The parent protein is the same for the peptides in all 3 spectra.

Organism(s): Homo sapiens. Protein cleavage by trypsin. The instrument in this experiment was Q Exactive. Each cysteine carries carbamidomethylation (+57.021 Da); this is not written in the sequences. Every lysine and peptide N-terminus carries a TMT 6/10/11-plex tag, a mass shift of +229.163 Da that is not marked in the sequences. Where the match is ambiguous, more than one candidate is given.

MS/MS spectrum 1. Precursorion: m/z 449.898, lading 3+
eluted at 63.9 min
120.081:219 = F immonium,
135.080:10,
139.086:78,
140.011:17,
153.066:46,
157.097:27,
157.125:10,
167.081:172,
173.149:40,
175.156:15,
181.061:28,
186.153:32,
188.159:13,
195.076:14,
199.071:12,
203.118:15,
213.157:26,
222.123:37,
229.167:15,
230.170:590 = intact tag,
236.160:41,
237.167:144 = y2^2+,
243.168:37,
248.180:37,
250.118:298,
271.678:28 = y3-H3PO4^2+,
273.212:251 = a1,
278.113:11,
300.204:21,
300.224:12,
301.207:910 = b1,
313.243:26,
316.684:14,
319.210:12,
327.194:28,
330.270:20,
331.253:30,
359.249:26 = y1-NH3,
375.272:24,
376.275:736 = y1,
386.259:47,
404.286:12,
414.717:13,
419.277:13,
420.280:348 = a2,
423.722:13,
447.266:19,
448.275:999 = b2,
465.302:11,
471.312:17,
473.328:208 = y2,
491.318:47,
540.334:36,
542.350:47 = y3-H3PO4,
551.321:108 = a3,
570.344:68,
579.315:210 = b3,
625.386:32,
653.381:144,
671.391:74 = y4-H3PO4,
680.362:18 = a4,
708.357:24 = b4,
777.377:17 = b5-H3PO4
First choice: AFMES(ph)PK [99%]

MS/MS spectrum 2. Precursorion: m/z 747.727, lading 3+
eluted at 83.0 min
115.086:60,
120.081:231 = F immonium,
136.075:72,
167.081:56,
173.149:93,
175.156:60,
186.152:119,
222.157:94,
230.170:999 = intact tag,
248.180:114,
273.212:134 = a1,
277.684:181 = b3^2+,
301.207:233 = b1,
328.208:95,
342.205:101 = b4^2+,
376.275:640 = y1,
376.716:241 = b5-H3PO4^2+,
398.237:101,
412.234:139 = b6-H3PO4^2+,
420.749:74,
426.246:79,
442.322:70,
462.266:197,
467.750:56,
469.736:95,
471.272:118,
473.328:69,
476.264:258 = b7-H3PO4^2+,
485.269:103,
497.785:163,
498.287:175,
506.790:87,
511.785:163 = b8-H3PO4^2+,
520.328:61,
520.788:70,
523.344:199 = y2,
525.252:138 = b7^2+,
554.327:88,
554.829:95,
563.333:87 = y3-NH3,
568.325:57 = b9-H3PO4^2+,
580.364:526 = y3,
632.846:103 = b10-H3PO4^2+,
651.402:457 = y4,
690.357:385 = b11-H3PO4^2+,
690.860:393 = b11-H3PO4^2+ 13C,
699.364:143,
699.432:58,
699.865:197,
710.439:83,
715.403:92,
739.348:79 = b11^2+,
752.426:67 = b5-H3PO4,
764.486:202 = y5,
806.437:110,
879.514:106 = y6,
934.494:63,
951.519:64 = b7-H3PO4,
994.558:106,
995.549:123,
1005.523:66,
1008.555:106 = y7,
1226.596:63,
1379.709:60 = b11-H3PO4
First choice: APRES(ph)AQAIEDLAGFK [99%]

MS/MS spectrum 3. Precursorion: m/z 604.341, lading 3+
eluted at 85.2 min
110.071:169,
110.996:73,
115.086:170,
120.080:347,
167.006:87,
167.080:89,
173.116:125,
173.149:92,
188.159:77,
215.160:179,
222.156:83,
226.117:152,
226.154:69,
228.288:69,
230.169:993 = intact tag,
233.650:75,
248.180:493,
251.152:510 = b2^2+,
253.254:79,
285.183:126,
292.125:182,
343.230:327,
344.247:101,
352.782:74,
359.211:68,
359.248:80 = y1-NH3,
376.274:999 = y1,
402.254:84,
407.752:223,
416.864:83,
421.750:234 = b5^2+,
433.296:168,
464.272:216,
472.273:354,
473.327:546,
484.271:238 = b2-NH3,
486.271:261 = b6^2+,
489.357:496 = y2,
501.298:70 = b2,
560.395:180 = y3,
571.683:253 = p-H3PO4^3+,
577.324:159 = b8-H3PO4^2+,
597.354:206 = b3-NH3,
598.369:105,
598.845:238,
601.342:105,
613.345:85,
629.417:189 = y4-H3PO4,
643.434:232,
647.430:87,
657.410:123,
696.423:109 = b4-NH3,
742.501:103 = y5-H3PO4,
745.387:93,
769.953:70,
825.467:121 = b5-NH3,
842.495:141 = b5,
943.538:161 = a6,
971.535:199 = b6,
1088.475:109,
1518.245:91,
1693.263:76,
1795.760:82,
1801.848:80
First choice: RDIVEELS(ph)ALK [99%]

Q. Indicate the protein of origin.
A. Proliferation marker protein Ki-67 (MKI67, P46013).